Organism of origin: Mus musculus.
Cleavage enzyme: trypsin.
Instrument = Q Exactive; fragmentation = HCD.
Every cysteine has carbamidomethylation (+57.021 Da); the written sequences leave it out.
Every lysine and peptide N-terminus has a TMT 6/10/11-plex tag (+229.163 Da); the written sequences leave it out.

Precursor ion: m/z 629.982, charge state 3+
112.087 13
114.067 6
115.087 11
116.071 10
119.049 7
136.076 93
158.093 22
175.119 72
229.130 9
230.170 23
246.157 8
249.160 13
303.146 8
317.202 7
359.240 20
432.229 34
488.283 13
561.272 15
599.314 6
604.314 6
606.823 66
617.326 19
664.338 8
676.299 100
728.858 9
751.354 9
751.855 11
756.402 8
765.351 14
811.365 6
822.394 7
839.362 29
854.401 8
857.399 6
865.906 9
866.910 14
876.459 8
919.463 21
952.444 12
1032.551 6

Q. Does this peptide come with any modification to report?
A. No, none.

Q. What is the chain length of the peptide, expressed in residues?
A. Number of residues: 13.

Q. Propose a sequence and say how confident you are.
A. SDEDYLYREELAR (0.99)

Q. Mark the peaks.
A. 112.087 Imm-R-NH3, 136.076 Imm-Y, 158.093 y_1-NH3, 175.119 y_1, 229.130 y_2-NH3, 230.170 whole tag, 246.157 y_2, 317.202 b_1, 359.240 y_3, 432.229 b_2, 488.283 y_4, 561.272 b_3, 599.314 y_5-H2O, 606.823 y_9++, 617.326 y_5, 664.338 y_10++, 676.299 b_4, 728.858 y_11++, 756.402 y_6-NH3, 765.351 b_10++, 811.365 a_5, 839.362 b_5, 919.463 y_7-NH3, 952.444 b_6, 1032.551 y_8-NH3

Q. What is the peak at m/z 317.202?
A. Assignment for m/z 317.202: b_1, i.e. the first residue (S), charge 1+.